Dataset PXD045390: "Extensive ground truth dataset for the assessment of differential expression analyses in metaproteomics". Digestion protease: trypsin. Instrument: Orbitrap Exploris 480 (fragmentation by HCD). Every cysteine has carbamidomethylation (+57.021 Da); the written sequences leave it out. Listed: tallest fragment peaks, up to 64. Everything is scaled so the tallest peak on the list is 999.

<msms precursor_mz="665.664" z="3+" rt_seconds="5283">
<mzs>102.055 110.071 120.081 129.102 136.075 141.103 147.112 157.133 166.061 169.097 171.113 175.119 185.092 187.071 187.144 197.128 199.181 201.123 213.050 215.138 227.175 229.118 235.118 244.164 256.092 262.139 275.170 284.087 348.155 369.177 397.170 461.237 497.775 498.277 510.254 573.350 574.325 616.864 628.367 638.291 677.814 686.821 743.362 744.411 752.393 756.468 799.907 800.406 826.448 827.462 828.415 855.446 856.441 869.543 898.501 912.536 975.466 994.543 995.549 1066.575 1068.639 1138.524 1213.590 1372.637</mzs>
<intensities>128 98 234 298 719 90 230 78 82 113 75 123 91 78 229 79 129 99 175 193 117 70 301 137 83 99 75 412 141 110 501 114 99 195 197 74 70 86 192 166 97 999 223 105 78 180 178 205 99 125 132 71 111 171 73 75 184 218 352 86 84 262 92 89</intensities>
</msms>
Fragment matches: 147.112 (y1) | 275.170 (y3) | 975.466 (y10) | 1138.524 (y11) | 638.291 (y12^2) | 1372.637 (y13) | 686.821 (y13^2) | 743.362 (y14^2) | 799.907 (y15^2) | 856.441 (y16^2) | 213.050 (b2) | 284.087 (b3) | 397.170 (b4) | 510.254 (b5) | 129.102 (y1-H2O) | 677.814 (y13-H2O^2) | 256.092 (a3) | 369.177 (a4) | 199.181 (int(IL-CO)) | 227.175 (int(IL)) | 235.118 (int(PH)) | 110.071 (Imm-H) | 120.081 (Imm-F) | 136.075 (Imm-Y) | 800.406 (y15^2 isotope)
Rank 1: DN[Ammonia-loss]AILIPHYFSGNSHAAGK
Confidence: 75%
Precursor neutral mass: 1993.970 Da